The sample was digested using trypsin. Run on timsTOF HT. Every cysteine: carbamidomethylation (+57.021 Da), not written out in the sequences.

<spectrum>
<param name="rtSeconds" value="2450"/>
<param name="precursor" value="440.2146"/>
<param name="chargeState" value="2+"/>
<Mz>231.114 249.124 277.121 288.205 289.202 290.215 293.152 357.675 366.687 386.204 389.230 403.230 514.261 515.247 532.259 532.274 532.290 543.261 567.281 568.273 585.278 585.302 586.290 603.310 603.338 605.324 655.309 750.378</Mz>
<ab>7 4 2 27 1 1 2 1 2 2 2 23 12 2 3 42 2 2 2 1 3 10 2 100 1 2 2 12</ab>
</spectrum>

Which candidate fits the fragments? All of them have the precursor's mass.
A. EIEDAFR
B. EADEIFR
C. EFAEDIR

Option: C; peptide: EFAEDIR.

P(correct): 99%
Assignments:
  288.205 y2+
  403.230 y3+
  532.274 y4+
  603.310 y5+
  750.378 y6+
  277.121 b2+
  386.204 y3-NH3+
  514.261 y4-H2O+
  515.247 y4-NH3+
  585.302 y5-H2O+
  586.290 y5-NH3+
  293.152 y5-H2O++
  366.687 y6-H2O++
  249.124 a2+